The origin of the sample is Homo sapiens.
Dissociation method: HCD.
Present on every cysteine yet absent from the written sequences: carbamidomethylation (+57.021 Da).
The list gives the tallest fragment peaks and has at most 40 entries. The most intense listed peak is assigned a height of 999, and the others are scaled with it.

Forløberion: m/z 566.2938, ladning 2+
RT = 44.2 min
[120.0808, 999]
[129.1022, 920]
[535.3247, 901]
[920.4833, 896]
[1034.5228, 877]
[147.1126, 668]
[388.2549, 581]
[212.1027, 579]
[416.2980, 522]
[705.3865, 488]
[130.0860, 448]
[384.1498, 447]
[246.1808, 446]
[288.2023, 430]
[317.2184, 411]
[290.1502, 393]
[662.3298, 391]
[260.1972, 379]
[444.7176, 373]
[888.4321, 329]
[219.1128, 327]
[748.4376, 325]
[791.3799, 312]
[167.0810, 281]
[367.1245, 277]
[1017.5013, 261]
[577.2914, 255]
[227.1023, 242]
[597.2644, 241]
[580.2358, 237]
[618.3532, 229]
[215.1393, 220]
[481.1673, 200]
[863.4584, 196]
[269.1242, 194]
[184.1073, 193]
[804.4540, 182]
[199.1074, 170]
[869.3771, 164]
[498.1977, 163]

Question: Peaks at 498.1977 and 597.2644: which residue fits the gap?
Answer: Observed 99.0667, residue mass 99.0684, matched to valine (V).

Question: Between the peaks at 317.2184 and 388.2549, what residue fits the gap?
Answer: The gap amounts to 71.0365; the matching residue is alanine (A) at residue mass 71.0371.

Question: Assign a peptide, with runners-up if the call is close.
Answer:
1) PNGDNVFAAVK - almost certain, 99%

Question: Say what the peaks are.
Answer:
120.0808 Imm-F
129.1022 y1-H2O
130.0860 y1-NH3
147.1126 y1
184.1073 a2
212.1027 b2
219.1128 internal FA
246.1808 y2
269.1242 b3
290.1502 internal FAA
317.2184 y3
367.1245 b4-NH3
384.1498 b4
388.2549 y4
481.1673 b5-NH3
498.1977 b5
535.3247 y5
580.2358 b6-NH3
597.2644 b6
748.4376 y7
863.4584 y8
869.3771 b9-NH3
920.4833 y9
1017.5013 y10-NH3
1034.5228 y10